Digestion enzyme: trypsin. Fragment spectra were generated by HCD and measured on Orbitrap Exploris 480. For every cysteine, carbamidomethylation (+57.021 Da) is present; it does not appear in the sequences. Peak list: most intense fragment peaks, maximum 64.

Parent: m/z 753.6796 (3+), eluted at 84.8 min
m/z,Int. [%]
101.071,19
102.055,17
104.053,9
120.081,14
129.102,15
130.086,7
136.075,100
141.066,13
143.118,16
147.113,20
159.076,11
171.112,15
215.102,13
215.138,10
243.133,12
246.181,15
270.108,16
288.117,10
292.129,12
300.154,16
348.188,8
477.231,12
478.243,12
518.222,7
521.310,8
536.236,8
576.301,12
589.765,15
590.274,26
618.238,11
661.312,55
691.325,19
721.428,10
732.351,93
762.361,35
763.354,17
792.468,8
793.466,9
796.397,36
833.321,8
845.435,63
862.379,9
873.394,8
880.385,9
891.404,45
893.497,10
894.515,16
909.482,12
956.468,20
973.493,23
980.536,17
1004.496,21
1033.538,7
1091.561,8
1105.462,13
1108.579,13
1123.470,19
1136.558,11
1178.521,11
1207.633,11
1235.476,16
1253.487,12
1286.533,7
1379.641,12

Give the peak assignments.
imm(Q) at 101.071; imm(E) at 102.055; imm(M) at 104.053; imm(F) at 120.081; y1-H2O at 129.102; y1-NH3 at 130.086; imm(Y) at 136.075; b2-H2O at 141.066; y1 at 147.113; b2 at 159.076; int. DV at 215.102; y2 at 246.181; b3-H2O at 270.108; b3 at 288.117; int. YQ at 292.129; y9-H2O 2+ at 478.243; b5-H2O at 518.222; b5 at 536.236; y5 at 590.274; y6 at 661.312; y7 at 732.351; y8 at 845.435; b9-H2O at 862.379; b9 at 880.385; y9-NH3 at 956.468; y9 at 973.493; b12-H2O at 1105.462; b12 at 1123.470; y10 at 1136.558; b13 at 1286.533; y13 at 1379.641

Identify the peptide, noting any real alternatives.
* GTEFTGGMVGDAYQLAANDDVK [very high, 99%]
Another precursor seems to contribute: YDTMHGQFDGTIEADVENSK (3+), giving y3 at 348.188; y4 at 477.231; y5 at 576.301; y6 at 691.325; y7 at 762.361; b7 at 833.321; y8 at 891.404; b11 at 1253.487